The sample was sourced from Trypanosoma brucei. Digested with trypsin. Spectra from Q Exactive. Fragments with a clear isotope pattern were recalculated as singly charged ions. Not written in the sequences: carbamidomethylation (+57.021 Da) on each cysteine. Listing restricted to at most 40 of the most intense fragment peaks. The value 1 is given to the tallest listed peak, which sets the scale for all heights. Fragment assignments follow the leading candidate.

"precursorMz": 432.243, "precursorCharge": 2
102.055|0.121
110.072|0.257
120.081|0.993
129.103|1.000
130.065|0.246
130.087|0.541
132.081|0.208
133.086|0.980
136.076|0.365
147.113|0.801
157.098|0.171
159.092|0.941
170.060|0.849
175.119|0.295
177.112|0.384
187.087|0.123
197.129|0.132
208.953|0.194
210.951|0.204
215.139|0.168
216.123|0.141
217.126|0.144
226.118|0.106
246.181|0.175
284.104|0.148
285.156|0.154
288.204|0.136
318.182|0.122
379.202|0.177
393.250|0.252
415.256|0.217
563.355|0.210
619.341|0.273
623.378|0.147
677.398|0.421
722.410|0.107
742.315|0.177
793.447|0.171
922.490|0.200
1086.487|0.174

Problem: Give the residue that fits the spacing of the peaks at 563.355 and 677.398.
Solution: Between the peaks lies a gap of 114.043, matching asparagine (N), for which the residue mass is 114.043.

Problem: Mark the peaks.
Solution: y_1 +K at 147.11 | y_2 +V at 246.18 | y_3 +F at 393.25 | y_5 +AV at 563.36 | y_6 +N at 677.40 | y_1-H2O at 129.10 | y_1-NH3 at 130.09 | b_2-NH3 at 284.10 | internal NAV at 285.16 | internal AVF at 318.18 | immonium F at 120.08 | immonium W at 159.09

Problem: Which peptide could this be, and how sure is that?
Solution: WNAVFVK
Estimated probability: 99%